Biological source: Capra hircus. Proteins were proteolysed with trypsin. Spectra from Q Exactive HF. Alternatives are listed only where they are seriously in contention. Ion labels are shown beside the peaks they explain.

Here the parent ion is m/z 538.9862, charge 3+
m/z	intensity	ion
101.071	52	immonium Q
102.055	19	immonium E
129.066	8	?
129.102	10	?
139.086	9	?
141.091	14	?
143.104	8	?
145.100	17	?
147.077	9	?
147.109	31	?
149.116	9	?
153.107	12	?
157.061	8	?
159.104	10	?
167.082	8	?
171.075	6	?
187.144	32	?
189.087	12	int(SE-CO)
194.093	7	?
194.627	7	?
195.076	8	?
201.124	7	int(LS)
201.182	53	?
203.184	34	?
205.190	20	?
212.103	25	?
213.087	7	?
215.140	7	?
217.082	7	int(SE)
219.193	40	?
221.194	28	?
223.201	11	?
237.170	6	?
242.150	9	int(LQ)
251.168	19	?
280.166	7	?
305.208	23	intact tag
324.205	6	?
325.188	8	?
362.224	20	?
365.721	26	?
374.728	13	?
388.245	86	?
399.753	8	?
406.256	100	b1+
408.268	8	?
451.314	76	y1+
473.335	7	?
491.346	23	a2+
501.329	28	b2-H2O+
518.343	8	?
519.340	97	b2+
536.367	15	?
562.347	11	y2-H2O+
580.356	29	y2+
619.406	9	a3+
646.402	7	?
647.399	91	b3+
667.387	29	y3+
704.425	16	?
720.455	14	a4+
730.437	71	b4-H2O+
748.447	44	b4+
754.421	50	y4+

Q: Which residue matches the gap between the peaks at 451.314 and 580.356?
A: Here the gap is 129.042, a match for glutamate (E) with its residue mass of 129.043.

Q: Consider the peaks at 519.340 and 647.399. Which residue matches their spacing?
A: The two peaks differ by 128.059; this matches glutamine (Q), residue mass 128.059.

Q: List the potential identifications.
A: (+304.21)-TLQTLSSEK(+304.21) (confidence 0.99)

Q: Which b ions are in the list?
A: b1, b2, b3 and b4.

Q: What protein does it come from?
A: Serine/threonine-protein kinase DCLK1 (DCLK1, A0A452FQ44), residues 46 to 54; the same sequence is also encoded elsewhere (other genes: 1).

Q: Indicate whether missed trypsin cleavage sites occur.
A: Zero missed sites.